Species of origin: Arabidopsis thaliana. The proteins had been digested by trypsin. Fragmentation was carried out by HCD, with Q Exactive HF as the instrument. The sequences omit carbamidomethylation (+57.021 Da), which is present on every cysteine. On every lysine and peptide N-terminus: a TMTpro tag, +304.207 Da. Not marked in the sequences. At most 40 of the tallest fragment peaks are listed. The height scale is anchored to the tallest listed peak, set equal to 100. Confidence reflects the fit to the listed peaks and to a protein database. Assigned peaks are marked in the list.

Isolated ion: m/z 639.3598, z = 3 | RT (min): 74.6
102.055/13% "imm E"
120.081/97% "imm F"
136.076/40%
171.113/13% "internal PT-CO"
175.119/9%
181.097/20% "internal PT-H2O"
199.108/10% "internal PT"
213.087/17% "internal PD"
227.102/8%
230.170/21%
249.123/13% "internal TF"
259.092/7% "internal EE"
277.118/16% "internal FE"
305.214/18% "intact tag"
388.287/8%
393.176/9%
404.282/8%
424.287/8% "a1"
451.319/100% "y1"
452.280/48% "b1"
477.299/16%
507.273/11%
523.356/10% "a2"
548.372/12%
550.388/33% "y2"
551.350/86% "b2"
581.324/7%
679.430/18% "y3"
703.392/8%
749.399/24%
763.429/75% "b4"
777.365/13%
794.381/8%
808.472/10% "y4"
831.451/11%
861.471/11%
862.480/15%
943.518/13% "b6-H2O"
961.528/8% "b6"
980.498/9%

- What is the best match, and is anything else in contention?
  FVPDPTFEEVK
Probability correct: 99%

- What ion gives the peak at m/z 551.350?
  It is b2 at m/z 551.350: the first 2 residues (FV), charge 1+.

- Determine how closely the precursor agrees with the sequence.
  m/z calculated: 639.3602. Resulting error: -0.6 ppm.